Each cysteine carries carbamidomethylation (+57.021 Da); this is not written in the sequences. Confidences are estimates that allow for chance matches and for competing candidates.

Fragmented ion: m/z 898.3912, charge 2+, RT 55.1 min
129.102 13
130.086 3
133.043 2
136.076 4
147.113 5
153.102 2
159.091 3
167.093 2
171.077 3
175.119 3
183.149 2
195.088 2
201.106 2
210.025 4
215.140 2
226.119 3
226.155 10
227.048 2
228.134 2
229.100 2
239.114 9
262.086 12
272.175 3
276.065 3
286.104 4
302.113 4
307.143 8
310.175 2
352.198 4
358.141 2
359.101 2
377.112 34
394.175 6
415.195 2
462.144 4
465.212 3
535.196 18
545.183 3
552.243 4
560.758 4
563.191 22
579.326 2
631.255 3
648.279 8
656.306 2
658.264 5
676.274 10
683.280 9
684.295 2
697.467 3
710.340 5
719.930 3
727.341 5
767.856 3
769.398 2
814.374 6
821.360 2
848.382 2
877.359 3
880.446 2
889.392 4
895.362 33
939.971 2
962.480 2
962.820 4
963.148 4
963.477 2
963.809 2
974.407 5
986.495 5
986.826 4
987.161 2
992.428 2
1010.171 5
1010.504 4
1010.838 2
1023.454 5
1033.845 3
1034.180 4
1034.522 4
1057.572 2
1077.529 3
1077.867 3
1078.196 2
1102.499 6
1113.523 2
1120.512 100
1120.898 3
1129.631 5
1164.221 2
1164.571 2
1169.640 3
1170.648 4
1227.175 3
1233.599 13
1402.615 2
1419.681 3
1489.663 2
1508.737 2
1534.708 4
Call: TCDWLPKPN[+0.9840]MSASCK (very high)
Monoisotopic mass: 1794.7739 Da; Source protein: Prosaposin (PSAP, P07602); Residues: 93-107; Observed mass: 1794.768 Da; Residues whose order the peaks leave open: T1-C2, P8-N9
Peak identities: 129.10 [y1-H2O] | 130.09 [y1-NH3] | 133.04 [imm. C(cam)] | 147.11 [y1] | 159.09 [imm. W] | 226.16 [int PK] | 262.09 [b2] | 276.07 [int CD] | 302.11 [int DW] | 307.14 [y2] | 359.10 [b3-H2O] | 377.11 [b3] | 394.18 [y3] | 415.20 [int DWL] | 462.14 [int CDW] | 465.21 [y4] | 535.20 [a4] | 545.18 [b4-H2O] | 552.24 [y5] | 560.76 [y10^2+] | 563.19 [b4] | 648.28 [a5] | 656.31 [int PKPN[+0.9840]MS] | 658.26 [b5-H2O] | 676.27 [b5] | 683.28 [y6] | 710.34 [y12^2+] | 767.86 [y13^2+] | 877.36 [y8-H2O] | 889.39 [precursor-H2O^2+] | 895.36 [y8] | 1023.45 [y9] | 1102.50 [y10-H2O] | 1120.51 [y10] | 1233.60 [y11] | 1402.62 [b12] | 1419.68 [y12] | 1534.71 [y13]

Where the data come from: Taxonomy: Homo sapiens. Sample conditions: material: lung tissue; clinical group: lung adenocarcinoma tumor; method: nanoLC-MS/MS, Q Exactive Plus, data-dependent, label-free. The protease here was trypsin. Fragmentation: HCD.